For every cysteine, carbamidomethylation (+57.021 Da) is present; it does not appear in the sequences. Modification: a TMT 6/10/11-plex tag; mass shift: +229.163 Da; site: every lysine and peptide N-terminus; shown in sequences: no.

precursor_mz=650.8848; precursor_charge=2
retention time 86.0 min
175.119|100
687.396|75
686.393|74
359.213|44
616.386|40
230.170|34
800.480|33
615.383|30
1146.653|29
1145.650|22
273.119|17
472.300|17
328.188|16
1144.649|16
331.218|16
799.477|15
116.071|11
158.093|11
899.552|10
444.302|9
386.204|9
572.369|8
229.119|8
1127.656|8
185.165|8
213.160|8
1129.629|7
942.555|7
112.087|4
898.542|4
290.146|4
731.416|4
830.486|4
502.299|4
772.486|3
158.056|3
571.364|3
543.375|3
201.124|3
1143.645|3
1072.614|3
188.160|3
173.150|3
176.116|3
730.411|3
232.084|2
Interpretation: EIVDLVLDR (prob. 99%)
Molecular formula: C55[13C]4H102N13[15N]O18 | Calculated monoisotopic mass: 1299.7601 Da | Mass error: -3.9 ppm | Cleavages seen: 8 of 8 | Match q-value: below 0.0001 | Species: Danio rerio
Peak identities:
112.087	imm. R-NH3
158.093	y1-NH3
175.119	y1
185.165	internal IV-CO
201.124	internal DL-CO
213.160	internal IV
229.119	internal DL
230.170	intact tag
273.119	y2-NH3
290.146	y2
328.188	internal IVD
331.218	a1
359.213	b1
386.204	y3-NH3
444.302	a2
472.300	b2
502.299	y4
543.375	a3
571.364	b3
615.383	y5
686.393	b4
730.411	y6
799.477	b5
898.542	b6
942.555	y8

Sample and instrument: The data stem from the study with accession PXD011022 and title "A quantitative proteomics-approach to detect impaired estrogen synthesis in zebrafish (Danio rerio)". Derived from Danio rerio. Proteins were subjected to digestion with trypsin. Measurements were performed with Q Exactive as the instrument.